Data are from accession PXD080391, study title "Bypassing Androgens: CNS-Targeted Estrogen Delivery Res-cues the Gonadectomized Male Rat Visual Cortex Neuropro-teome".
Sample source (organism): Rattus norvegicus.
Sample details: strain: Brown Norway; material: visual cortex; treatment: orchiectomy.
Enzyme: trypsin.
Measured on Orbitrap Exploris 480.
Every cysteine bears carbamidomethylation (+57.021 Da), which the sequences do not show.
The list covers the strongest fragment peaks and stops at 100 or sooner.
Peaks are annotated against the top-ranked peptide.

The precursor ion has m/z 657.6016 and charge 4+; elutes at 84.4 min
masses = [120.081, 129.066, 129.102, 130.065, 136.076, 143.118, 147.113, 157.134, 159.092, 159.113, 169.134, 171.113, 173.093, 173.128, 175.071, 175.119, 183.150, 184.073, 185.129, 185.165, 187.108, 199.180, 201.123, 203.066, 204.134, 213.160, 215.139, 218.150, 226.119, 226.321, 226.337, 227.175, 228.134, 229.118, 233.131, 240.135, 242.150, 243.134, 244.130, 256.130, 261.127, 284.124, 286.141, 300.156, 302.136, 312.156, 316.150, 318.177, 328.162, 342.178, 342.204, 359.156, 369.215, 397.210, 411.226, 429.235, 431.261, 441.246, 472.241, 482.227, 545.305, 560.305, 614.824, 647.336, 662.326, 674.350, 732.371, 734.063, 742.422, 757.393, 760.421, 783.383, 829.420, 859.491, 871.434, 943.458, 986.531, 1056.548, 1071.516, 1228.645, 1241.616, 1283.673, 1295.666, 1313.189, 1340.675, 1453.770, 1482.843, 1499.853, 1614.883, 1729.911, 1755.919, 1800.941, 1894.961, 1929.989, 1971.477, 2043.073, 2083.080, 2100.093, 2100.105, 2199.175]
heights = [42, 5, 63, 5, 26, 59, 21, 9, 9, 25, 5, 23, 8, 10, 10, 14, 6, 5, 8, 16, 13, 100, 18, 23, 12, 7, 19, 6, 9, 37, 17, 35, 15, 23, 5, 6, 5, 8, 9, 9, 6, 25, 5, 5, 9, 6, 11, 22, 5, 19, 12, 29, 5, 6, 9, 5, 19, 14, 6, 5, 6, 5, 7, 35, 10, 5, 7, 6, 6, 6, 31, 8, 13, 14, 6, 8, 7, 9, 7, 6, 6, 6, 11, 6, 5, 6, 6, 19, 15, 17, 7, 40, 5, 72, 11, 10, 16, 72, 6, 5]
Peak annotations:
- 129.102: y1-H2O
- 143.118: int. GI-CO
- 147.113: y1
- 171.113: int. GI
- 173.128: int. IS-CO
- 175.071: int. DS-CO
- 185.165: int. VI-CO
- 187.108: y2-NH3
- 199.180: a2
- 201.123: int. IS
- 203.066: int. DS
- 204.134: y2
- 213.160: int. VI
- 215.139: int. IE-CO
- 226.119: int. SVG-H2O
- 227.175: b2
- 228.134: int. LN
- 229.118: int. LD
- 243.134: int. IE
- 244.130: int. SVG
- 284.124: int. DSV-H2O
- 300.156: int. GIE
- 302.136: int. DSV
- 316.150: int. LDS
- 318.177: y3
- 342.204: b3
- 359.156: int. DSVG
- 411.226: b4-H2O
- 429.235: b4
- 431.261: y4
- 560.305: y5
- 647.336: y6
- 760.421: y7
- 859.491: y8
- 1499.853: y13
- 1614.883: y14
- 1729.911: y15
- 1800.941: y16
- 1929.989: y17
- 2043.073: y18
- 2083.080: y19-NH3
- 2100.093: y19
- 2199.175: y20
Leading candidate: ILDSVGIEADDERLNKVISELNGK (0.99)
Mods: none
Molecular formula: C112H191N31O41
Theoretical neutral mass: 2626.3814 Da
Precursor error: -1.6 ppm
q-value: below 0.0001
Order not fixed by the main ion series: E12-K16